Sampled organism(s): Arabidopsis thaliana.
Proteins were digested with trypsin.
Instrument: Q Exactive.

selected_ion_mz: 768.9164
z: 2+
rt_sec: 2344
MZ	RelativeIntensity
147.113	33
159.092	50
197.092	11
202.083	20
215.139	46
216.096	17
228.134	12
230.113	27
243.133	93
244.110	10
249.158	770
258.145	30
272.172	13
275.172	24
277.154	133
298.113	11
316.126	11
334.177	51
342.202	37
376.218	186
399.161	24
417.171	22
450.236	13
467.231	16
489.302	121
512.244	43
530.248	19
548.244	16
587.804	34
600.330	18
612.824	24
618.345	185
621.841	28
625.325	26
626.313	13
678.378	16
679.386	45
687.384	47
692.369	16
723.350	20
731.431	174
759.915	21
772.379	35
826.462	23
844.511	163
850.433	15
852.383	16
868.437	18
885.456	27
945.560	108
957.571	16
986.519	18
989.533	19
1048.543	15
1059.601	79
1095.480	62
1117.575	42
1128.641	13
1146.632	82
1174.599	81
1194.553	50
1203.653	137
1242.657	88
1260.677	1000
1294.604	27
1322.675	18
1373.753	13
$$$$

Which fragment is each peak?
y1 +K 147.113
y2 +Q 275.172
y3 +T 376.218
y4 +I 489.302
y5 +E 618.345
y6 +L 731.431
y7 +L 844.511
y8 +T 945.560
y9 +N 1059.601
y10 +S 1146.632
y11 +G 1203.653
y12 +G 1260.677
y13 +I 1373.753
y13²⁺ 687.384
b2 +YI 277.154
b3 +G 334.177
y2-NH3 258.145
y5-H2O 600.330
y12-H2O 1242.657
y12-H2O²⁺ 621.841
y13-H2O²⁺ 678.378
a2 249.158
p-H2O²⁺ 759.915
internal-SN 202.083
internal-TL 215.139
internal-NT 216.096
internal-IGG 228.134
internal-TQ 230.113
internal-LE 243.133
internal-GGSN 316.126

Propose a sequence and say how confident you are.
* YIGGSNTLLEITQK	firm

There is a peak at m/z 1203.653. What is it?
The ion at m/z 1203.653 is y11, corresponding to the last 11 residues (GSNTLLEITQK), charge 1+.

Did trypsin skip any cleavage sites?
None were missed.

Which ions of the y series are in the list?
y1, y2, y3, y4, y5, y6, y7, y8, y9, y10, y11, y12 and y13.

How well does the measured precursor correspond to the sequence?
Calculated m/z 768.9170 implies an error of -0.8 ppm.